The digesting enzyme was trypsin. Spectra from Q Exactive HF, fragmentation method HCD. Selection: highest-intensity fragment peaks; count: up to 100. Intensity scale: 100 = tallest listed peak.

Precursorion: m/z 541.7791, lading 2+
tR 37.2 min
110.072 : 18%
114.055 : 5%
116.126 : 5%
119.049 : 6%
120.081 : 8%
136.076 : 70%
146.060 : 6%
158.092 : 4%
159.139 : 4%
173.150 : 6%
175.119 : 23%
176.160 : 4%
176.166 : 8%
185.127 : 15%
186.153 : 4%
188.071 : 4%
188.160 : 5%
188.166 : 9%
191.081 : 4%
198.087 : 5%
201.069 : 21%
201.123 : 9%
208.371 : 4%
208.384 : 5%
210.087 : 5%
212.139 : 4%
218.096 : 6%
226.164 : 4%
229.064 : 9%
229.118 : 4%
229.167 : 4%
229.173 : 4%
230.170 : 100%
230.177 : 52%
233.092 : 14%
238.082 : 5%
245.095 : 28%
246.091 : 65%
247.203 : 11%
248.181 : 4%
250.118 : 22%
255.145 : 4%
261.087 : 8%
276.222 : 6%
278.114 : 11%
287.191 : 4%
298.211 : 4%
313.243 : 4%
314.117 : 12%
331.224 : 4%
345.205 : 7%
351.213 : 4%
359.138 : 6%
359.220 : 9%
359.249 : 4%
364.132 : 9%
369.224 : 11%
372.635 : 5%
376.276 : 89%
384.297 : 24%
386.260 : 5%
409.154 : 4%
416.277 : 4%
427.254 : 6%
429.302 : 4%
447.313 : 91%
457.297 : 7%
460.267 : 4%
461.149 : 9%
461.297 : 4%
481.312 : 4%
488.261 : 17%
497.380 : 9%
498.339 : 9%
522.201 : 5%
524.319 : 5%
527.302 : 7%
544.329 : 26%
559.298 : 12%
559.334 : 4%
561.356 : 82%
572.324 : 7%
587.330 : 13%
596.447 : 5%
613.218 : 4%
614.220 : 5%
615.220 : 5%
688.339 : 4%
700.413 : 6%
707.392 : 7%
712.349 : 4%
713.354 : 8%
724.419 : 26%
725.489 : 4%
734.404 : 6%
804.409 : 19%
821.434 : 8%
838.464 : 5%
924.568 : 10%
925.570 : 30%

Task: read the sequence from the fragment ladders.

For the precursor at m/z 541.7791 in charge state 2+, the neutral mass is 1081.544 Da.

Series: y; read from: C-terminus; start: water plus a proton (19.018):
y1 376.276: +357.258 = K(+229.16)
y2 447.313: +71.037 = A
y3 561.356: +114.043 = N
y4 724.419: +163.063 = Y
y5 838.464: +114.045 = N
Step from the last y ion to MH+: 244.09 = a gap (could be D + E, or M(+15.99) + P, in either order)

b series read N-terminus first; origin at a proton (1.007):
b1 114.055: +113.048 = A with the terminal +42.01
b2 245.095: +131.040 = M
b3 359.138: +114.043 = N
b4 522.201: +163.063 = Y
Step from the last b ion to MH+ less water: 542.34 = residues not identified by this step

Calculated mass 1081.543 Da; matched peptide [Acetyl]-AMNYNAK[TMT6plex].

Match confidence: 99%
Fragment matches: 376.276: y1 | 447.313: y2 | 561.356: y3 | 724.419: y4 | 838.464: y5 | 114.055: b1 | 245.095: b2 | 359.138: b3 | 522.201: b4 | 359.249: y1-NH3 | 429.302: y2-H2O | 544.329: y3-NH3 | 707.392: y4-NH3 | 821.434: y5-NH3 | 409.154: int(MNY) | 136.076: imm Y | 230.170: cleaved tag